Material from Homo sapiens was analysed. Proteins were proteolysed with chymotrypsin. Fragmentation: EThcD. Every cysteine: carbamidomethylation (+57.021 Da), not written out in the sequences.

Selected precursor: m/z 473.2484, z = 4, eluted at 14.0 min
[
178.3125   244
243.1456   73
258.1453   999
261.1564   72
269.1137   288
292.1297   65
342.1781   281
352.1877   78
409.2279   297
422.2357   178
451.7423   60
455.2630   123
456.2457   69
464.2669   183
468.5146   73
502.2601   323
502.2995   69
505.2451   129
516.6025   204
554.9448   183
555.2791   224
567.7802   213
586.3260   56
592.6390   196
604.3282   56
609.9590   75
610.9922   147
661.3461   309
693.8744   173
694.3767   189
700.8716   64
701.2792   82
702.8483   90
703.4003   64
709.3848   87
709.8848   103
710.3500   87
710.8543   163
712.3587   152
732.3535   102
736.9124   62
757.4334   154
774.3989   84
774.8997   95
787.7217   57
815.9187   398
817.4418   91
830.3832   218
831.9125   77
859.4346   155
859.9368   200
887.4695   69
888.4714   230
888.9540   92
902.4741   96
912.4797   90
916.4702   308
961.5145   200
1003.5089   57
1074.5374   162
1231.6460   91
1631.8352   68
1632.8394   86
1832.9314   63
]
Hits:
- VGSM(+15.99)PRREGMERKDLL | 99%
Modifications: oxidation on M4
Intensity explained: 49%
Cleavages seen: 12 of 15
Protein match: Malate dehydrogenase, cytoplasmic (MDH1, P40925)
Protein positions: 87-102
Precursor neutral mass: 1888.964 Da
Ions assigned:
[
178.3125   244 ?
243.1456   73 ?
258.1453   999 ?
261.1564   72 c3
269.1137   288 ?
292.1297   65 ?
342.1781   281 ?
352.1877   78 ?
409.2279   297 c7²⁺
422.2357   178 ?
451.7423   60 ?
455.2630   123 ?
456.2457   69 ?
464.2669   183 ?
468.5146   73 ?
502.2601   323 c9²⁺
502.2995   69 ?
505.2451   129 c5
516.6025   204 c13³⁺
554.9448   183 c14³⁺
555.2791   224 c14³⁺ iso1
567.7802   213 c10²⁺
586.3260   56 ?
592.6390   196 c15³⁺
604.3282   56 ?
609.9590   75 ?
610.9922   147 ?
661.3461   309 c6
693.8744   173 z11²⁺
694.3767   189 z11²⁺ iso1
700.8716   64 ?
701.2792   82 ?
702.8483   90 ?
703.4003   64 ?
709.3848   87 ?
709.8848   103 ?
710.3500   87 c12²⁺
710.8543   163 ?
712.3587   152 ?
732.3535   102 ?
736.9124   62 ?
757.4334   154 z6
774.3989   84 c13²⁺
774.8997   95 c13²⁺ iso1
787.7217   57 ?
815.9187   398 z13²⁺
817.4418   91 c7
830.3832   218 ?
831.9125   77 c14²⁺
859.4346   155 z14²⁺
859.9368   200 z14²⁺ iso1
887.4695   69 y7-NH3
888.4714   230 z7
888.9540   92 ?
902.4741   96 ?
912.4797   90 ?
916.4702   308 ?
961.5145   200 y8
1003.5089   57 c9
1074.5374   162 z9
1231.6460   91 z10+H
1631.8352   68 z13+H
1632.8394   86 z13+H iso1
1832.9314   63 ?
]